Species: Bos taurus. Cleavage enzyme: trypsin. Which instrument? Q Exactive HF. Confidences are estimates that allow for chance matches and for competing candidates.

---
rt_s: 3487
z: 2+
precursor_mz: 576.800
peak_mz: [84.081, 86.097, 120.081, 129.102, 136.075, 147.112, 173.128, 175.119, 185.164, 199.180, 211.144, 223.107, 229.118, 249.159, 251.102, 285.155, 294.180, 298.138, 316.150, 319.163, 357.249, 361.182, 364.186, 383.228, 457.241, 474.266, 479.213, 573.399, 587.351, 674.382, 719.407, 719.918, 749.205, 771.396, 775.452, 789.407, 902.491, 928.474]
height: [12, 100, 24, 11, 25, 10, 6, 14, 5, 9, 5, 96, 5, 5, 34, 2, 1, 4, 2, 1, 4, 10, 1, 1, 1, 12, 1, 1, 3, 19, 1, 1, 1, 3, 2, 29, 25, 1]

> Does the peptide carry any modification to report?
No modifications to list.

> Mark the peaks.
175.119	y1 +R
361.182	y3 +GE
474.266	y4 +L
587.351	y5 +I
294.180	y5++
674.382	y6 +S
789.407	y7 +D
902.491	y8 +L
251.102	b2 +SY
364.186	b3 +L
479.213	b4 +D
457.241	y4-NH3
771.396	y7-H2O
223.107	a2
229.118	internal-LD
298.138	internal-LDS-H2O
316.150	internal-LDS
86.097	L/I immonium
136.075	Y immonium

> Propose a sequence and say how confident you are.
* SYLDSILGER, probability 0.99

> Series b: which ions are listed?
b2, b3 and b4.

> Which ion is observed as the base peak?
Assignment for m/z 86.097: L/I immonium, i.e. the immonium ion of leucine or isoleucine.

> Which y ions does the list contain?
y1, y3, y4, y5, y6, y7 and y8.

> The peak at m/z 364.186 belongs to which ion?
Peak at m/z 364.186, assigned b3: the first 3 residues (SYL), charge 1+.